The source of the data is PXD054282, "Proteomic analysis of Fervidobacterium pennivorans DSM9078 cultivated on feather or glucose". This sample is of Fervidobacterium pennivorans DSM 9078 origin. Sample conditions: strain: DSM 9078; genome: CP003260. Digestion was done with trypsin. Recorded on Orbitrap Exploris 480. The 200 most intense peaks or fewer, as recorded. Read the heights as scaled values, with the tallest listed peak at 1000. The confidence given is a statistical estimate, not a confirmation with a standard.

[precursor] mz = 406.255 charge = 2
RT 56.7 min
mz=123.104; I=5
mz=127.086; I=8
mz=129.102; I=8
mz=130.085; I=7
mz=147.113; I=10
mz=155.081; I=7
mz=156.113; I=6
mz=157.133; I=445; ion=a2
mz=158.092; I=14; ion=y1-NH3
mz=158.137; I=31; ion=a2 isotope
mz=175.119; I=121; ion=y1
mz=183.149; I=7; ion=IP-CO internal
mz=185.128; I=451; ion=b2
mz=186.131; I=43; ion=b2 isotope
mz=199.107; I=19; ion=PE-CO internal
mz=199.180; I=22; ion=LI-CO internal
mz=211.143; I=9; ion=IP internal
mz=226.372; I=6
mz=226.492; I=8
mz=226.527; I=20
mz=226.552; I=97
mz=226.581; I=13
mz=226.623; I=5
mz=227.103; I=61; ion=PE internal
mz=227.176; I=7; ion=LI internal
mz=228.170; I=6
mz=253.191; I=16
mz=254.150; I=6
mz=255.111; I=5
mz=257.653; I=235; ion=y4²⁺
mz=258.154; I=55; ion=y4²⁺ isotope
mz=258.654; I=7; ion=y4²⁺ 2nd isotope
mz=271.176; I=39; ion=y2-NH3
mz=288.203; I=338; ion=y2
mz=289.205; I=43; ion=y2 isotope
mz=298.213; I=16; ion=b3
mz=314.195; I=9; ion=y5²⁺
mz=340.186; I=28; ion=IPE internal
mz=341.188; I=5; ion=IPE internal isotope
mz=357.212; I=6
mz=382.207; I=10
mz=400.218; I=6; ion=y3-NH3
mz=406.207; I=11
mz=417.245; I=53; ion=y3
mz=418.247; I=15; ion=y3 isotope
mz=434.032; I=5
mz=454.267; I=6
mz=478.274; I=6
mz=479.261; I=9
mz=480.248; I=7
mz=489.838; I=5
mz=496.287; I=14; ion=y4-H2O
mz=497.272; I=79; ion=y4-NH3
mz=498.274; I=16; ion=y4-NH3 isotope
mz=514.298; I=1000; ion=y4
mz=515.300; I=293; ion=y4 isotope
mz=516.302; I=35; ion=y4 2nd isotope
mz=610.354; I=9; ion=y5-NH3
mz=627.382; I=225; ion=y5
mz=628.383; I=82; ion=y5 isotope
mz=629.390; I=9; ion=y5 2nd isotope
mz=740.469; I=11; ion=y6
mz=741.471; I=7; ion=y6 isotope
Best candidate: ALIPEIR
Match confidence: 99%
Modified residues: none; Chemical formula: C37H66N10O10; Calculated mass: 810.4963 Da; Matched intensity: 93%; Backbone bonds with an ion: 6 of 6; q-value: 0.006; Protein: 5'-nucleotidase/2',3'-cyclic phosphodiesterase-like hydrolase (Ferpe_0915, H9UBY3); Protein's organism: Fervidobacterium pennivorans; Measured neutral mass: 810.495 Da